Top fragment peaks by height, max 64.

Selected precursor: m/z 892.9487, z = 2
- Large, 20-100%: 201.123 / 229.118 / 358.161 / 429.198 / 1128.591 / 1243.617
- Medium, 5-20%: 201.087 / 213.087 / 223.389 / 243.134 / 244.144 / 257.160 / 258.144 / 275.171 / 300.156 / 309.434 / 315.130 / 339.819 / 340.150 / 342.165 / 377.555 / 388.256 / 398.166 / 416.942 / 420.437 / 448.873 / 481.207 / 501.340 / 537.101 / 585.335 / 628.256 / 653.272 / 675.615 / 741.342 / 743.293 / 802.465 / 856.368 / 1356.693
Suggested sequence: DIEALDPDNATELLQK
Match confidence: 0.99
Mods: none
Monoisotopic mass: 1783.8840 Da
Precursor error: -0.6 ppm
Intensity explained: 77%
Backbone bonds with an ion: 9 of 15
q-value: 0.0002
Order not fixed by the main ion series: D1-I2, P7-N9, A10-E12, Q15-K16
Explained peaks: y_2 +QK 275.171, y_3 +L 388.256, y_4 +L 501.340, y_7 +ATE 802.465, y_10 +PDN 1128.591, y_11 +D 1243.617, y_12 +L 1356.693, b_2 +DI 229.118, b_3 +E 358.161, b_4 +A 429.198, y_2-H2O 257.160, y_2-NH3 258.144, b_3-H2O 340.150, a_2 201.123, internal-EA 201.087, internal-DP 213.087, internal-IE 243.134, internal-ALD 300.156, internal-PDNA 398.166, internal-PDNATE 628.256

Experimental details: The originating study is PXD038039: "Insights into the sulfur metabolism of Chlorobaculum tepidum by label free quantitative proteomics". Species: Chlorobaculum tepidum TLS. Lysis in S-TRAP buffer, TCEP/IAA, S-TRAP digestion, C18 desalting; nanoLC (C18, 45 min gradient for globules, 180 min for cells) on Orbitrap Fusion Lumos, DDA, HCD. Experimental condition: material: extracellular sulfur globules; time: 20 hours post incubation. The protein sample was treated with trypsin for digestion. Which fragmentation method? HCD.